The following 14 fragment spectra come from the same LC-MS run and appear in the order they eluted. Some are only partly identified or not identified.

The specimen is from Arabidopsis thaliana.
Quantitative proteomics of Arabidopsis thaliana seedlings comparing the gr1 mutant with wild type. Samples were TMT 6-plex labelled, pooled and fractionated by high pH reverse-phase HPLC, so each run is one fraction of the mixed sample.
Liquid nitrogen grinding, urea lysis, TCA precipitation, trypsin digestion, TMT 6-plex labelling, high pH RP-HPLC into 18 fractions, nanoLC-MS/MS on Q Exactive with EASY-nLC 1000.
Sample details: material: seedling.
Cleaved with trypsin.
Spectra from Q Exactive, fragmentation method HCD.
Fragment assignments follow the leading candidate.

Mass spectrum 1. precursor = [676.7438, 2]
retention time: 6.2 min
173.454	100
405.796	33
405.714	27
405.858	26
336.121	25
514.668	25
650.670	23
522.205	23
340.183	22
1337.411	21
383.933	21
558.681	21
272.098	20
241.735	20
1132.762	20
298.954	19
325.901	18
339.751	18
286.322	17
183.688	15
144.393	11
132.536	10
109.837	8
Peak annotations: nothing assigned
Sequence: none found

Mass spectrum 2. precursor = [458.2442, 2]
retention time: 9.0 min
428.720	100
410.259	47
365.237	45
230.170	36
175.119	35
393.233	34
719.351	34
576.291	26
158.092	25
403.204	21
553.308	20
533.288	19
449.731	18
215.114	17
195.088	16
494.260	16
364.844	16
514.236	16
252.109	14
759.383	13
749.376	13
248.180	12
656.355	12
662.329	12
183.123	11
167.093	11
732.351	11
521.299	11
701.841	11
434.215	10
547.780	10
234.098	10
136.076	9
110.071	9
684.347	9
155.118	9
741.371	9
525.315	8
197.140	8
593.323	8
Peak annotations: nothing assigned
Sequence: unidentified

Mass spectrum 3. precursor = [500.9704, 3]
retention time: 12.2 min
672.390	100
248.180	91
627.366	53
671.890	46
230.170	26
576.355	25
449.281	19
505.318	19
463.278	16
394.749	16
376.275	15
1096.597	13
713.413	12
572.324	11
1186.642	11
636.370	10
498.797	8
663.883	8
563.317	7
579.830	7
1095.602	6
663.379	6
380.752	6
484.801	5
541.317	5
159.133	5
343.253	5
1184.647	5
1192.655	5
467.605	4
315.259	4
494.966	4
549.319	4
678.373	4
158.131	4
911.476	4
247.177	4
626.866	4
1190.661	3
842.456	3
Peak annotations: nothing assigned
Sequence: unknown

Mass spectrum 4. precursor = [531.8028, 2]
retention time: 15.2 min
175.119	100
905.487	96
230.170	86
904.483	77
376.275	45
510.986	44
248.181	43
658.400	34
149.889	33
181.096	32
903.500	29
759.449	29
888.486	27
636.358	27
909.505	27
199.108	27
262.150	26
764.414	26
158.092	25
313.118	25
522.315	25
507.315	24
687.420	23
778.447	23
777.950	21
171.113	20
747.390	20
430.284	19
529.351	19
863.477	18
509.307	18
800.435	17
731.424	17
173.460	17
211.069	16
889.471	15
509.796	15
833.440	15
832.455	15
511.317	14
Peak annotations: 175.12 y1 +R | 430.28 b2 +(+229.16)-SL | 529.35 b3 +V | 658.40 b4 +E | 759.45 b5 +T | 888.49 b6 +E | 158.09 y1-NH3 | 230.17 tag ion
Sequence: (+229.16)-SLVETER - low

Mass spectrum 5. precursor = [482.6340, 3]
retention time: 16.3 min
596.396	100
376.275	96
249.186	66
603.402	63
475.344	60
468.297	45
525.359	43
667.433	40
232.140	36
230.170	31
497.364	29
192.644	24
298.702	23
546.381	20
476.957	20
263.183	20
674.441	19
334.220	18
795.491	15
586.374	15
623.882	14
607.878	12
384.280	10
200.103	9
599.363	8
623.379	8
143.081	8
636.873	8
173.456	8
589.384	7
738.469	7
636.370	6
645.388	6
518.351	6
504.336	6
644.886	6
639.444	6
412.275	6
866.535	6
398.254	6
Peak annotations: nothing assigned
Sequence: unassigned

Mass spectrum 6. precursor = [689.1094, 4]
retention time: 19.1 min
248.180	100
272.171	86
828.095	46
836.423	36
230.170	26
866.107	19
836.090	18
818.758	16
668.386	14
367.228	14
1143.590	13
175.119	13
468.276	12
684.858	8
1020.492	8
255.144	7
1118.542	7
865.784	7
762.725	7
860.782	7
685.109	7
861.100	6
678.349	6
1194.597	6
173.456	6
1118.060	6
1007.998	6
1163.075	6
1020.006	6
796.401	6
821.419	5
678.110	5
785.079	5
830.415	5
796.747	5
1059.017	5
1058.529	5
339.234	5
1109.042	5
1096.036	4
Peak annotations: nothing assigned
Sequence: unassigned

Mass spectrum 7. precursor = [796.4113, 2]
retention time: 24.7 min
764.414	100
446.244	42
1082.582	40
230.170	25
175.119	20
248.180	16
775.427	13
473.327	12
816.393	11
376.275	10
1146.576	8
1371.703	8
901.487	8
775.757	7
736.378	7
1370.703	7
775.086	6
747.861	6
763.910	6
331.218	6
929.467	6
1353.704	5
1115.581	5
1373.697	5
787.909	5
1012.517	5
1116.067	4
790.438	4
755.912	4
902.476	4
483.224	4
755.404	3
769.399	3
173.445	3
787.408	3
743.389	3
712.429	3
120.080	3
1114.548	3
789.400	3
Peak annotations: 175.12 y1 +R | 1146.58 y10 | 331.22 b1 +(+229.16)-T | 446.24 b2 +D | 816.39 b6 | 1082.58 y10-CH4SO | 1012.52 b8-CH4SO | 1353.70 b11-CH4SO | 764.41 precursor-CH4SO++ | 787.41 precursor-H2O++ | 230.17 tag ion | 787.91 precursor-H2O++ isotope
Sequence: (+229.16)-TDPSGEIM(+15.99)ILDR - moderate

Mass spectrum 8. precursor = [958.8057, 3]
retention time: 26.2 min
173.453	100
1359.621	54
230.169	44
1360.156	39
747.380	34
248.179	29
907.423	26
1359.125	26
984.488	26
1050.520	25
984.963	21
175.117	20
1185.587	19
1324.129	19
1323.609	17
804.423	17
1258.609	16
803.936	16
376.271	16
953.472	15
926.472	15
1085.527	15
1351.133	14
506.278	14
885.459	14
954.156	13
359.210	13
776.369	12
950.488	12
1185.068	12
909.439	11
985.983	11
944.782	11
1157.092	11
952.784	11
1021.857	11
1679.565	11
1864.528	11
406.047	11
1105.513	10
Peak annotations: 175.12 y1 +R | 776.37 y7 | 1105.51 y10 +AEE | 984.49 y15++ | 1185.07 y19++ | 1258.61 y20++ +F | 359.21 b1 +(+229.16)-E | 506.28 b2 +F | 907.42 b6 | 747.38 b9++ +NK(+229.16)D | 803.94 b10++ +L | 885.46 b11++ +Y | 1085.53 b15++ | 952.78 precursor-H2O+++ | 230.17 tag ion
Sequence: (+229.16)-EFSAQDNK(+229.16)DLYAEEAAAQMER - high
Mods: a TMT 6/10/11-plex tag on the N-terminus and a TMT 6/10/11-plex tag on K8
Molecular formula: C117[13C]8H194N30[15N]2O43S
Backbone bonds with an ion: 9 of 20
Order not fixed by the main ion series: S3-D6, N7-D9, A12-E14, A16-E20

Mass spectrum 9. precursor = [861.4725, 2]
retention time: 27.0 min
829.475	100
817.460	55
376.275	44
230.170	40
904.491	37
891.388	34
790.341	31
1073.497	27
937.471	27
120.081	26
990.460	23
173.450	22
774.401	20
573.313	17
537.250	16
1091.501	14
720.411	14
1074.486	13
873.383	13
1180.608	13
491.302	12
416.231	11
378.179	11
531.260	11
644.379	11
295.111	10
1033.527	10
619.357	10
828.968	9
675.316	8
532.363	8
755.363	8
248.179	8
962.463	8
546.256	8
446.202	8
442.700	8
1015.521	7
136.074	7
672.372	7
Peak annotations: 376.28 y1 +K(+229.16) | 532.36 y3 +GV | 573.31 b3 +(+229.16)-DLD | 672.37 b4 +V | 1033.53 y7-NH3 | 644.38 a4 | 829.48 precursor-CH4SO++ | 230.17 tag ion
Sequence: (+229.16)-DLDVM(+15.99)EELGVK(+229.16) - low

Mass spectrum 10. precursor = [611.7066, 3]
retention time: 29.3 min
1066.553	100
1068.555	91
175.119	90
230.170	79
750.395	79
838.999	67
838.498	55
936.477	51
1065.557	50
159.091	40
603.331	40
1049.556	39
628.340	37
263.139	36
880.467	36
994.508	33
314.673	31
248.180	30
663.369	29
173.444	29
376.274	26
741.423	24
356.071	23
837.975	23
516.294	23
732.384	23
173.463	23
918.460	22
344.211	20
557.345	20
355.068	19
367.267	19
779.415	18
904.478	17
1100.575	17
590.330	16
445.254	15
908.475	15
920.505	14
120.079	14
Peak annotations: nothing assigned
Sequence: unidentified
A peptide near this m/z would explain some peaks: (+229.16)-NTAFSWLR (2+, m/z 612.34): 175.12 y1 | 663.37 b4 | 750.40 b5 | 779.42 y6 | 880.47 y7 | 936.48 b6 | 1049.56 b7

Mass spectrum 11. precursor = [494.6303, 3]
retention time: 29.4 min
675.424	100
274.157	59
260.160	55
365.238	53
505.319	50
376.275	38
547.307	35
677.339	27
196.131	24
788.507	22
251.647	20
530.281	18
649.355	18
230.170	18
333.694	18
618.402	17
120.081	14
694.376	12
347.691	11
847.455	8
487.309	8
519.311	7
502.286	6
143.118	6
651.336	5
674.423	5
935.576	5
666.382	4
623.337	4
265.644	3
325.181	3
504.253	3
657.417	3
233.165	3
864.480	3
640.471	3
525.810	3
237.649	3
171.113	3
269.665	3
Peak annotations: nothing assigned
Sequence: no reliable match

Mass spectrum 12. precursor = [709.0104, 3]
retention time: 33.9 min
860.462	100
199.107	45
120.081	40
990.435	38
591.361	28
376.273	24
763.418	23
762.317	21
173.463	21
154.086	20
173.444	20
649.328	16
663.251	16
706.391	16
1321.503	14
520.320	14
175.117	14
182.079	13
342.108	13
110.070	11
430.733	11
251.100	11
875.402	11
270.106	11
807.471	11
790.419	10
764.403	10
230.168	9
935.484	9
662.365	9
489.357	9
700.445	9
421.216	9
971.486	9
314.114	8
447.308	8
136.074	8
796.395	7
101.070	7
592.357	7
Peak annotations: nothing assigned
Sequence: unidentified

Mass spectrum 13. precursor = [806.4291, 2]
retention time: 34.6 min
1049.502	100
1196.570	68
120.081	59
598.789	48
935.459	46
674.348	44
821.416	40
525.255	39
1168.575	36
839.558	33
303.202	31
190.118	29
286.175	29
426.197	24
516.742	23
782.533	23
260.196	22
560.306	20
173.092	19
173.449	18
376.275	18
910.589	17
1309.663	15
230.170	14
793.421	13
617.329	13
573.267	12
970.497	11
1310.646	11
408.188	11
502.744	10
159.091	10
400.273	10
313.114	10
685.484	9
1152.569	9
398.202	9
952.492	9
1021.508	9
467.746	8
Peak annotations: nothing assigned
Sequence: not identified

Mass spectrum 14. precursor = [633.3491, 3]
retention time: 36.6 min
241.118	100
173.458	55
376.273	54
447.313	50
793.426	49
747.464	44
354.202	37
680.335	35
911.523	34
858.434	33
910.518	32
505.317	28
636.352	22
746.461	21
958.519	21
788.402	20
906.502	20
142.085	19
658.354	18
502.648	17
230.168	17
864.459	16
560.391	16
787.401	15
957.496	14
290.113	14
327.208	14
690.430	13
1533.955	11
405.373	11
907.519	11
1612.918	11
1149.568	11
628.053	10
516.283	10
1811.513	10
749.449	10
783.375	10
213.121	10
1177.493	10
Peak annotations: 376.27 y1 +K(+229.16) | 505.32 y2 +E | 636.35 y3 +M | 749.45 y4 +L | 864.46 y5 +D | 680.34 b4 | 793.43 b5 +L | 906.50 b6 +L | 1149.57 b8 +QD | 230.17 tag ion
Sequence: (+229.16)-SYAELLQDLMEK(+229.16) - very high
Mods: a TMT 6/10/11-plex tag on the N-terminus and a TMT 6/10/11-plex tag on K12
Molecular formula: C79[13C]8H142N16[15N]2O26S
Backbone bonds with an ion: 8 of 11
Order not fixed by the main ion series: S1-E4